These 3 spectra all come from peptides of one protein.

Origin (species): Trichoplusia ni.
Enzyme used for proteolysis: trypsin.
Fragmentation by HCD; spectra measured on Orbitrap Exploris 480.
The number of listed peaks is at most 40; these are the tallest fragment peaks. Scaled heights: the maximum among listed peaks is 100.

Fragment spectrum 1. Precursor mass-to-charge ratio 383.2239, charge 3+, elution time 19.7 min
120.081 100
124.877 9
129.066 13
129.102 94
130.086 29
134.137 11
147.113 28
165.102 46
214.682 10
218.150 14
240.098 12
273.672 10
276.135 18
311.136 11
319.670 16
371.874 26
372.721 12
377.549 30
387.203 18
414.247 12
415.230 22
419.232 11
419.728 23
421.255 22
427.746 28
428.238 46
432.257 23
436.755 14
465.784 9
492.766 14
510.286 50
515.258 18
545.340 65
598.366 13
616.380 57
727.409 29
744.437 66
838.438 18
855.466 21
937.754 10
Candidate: KFQQAIREK (99%)
Fragment annotation: 120.081 is immonium F; 129.102 is y1-H2O; 130.086 is y1-NH3; 147.113 is y1; 276.135 is internal FQ; 372.721 is y6++; 377.549 is prec-NH3+++; 387.203 is b3-NH3; 414.247 is y3-H2O; 415.230 is y3-NH3; 432.257 is y3; 436.755 is b7++; 492.766 is b8-NH3++; 510.286 is y8++; 515.258 is b4-NH3; 545.340 is y4; 598.366 is y5-H2O; 616.380 is y5; 727.409 is y6-NH3; 744.437 is y6; 855.466 is y7-NH3

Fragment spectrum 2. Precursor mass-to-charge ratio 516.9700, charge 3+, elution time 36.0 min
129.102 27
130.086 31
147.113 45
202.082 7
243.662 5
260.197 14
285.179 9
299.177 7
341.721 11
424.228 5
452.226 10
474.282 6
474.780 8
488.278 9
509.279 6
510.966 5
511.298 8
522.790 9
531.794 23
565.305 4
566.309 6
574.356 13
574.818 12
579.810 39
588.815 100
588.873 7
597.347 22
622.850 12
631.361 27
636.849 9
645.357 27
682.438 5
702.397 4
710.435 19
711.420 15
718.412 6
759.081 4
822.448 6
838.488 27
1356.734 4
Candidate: LARQQLQHSNIIK (99%)
Fragment annotation: 129.102 is y1-H2O; 130.086 is y1-NH3; 147.113 is y1; 202.082 is internal SN; 260.197 is y2; 299.177 is b5++; 452.226 is internal HSNI; 488.278 is b8++; 510.966 is prec-H2O+++; 511.298 is prec-NH3+++; 522.790 is b9-H2O++; 531.794 is b9++; 574.356 is y5; 579.810 is b10-H2O++; 588.815 is b10++; 597.347 is b5; 636.849 is b11-NH3++; 645.357 is b11++; 682.438 is a6; 710.435 is b6; 711.420 is y6; 718.412 is y12++; 822.448 is y7-NH3; 838.488 is b7

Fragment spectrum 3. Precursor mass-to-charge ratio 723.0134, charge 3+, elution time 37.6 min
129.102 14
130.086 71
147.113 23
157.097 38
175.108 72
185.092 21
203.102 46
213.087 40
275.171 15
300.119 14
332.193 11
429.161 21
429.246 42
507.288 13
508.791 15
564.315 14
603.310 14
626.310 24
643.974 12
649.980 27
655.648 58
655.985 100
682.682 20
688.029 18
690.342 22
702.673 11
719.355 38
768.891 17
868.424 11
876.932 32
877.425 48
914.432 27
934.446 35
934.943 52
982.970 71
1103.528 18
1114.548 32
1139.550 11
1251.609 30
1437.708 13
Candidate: TTPDSEVSVHSISHSSSPGQK (99%)
Fragment annotation: 129.102 is y1-H2O; 130.086 is y1-NH3; 147.113 is y1; 175.108 is a2; 185.092 is b2-H2O; 203.102 is b2; 213.087 is internal PD; 275.171 is y2; 300.119 is internal PDS; 332.193 is y3; 429.161 is internal PDSE; 429.246 is y4; 603.310 is y6; 626.310 is y12++; 655.648 is y19+++; 655.985 is y19+++ isotope; 690.342 is y7; 719.355 is y14++; 768.891 is y15++; 868.424 is y17-NH3++; 876.932 is y17++; 914.432 is y9; 934.446 is y18++; 934.943 is y18++ isotope; 982.970 is y19++; 1114.548 is y11; 1251.609 is y12; 1437.708 is y14

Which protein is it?
TATA element modulatory factor (LOC113498367, A0A7E5W0R4).

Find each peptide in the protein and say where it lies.
TTPDSEVSVHSISHSSSPGQK (208-228), KFQQAIREK (632-640), LARQQLQHSNIIK (684-696).

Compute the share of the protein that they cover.
43 of 1153 residues (4%).